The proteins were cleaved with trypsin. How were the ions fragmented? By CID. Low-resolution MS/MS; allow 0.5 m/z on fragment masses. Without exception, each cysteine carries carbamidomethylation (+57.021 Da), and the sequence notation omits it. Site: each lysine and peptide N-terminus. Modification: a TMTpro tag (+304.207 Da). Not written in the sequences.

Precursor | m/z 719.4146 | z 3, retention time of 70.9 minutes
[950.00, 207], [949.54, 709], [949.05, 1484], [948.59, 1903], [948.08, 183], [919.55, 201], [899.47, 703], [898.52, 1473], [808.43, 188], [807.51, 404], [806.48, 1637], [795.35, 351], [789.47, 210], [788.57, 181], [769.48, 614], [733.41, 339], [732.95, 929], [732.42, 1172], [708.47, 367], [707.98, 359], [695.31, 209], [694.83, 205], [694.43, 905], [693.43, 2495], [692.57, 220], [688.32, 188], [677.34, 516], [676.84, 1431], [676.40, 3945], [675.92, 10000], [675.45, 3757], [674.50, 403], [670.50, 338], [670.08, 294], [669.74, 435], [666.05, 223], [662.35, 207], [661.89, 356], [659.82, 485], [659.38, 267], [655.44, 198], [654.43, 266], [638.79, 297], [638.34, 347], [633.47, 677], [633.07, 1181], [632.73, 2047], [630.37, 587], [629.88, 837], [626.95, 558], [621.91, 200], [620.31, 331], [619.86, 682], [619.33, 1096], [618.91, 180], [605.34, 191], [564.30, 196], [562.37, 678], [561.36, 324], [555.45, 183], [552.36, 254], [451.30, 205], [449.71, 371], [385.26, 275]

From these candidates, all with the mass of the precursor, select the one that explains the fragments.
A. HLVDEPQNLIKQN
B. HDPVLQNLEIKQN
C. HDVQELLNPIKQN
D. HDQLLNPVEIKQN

Candidate A. b and y ions matched to peaks: 15 for A, 6 for B, 7 for C and 6 for D.

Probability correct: 0.99
Explained peaks: b9^2 675.92, y3-H2O or b12^3 675.45, y3 693.43, b11^3 632.73, b11^2 948.59, y4 806.48, b5 898.52, b10^2 732.42, b8^2 619.33, y8^2 629.88, b5 iso1 899.47, b4 769.48, y4 iso1 807.51, b3 654.43, y5 919.55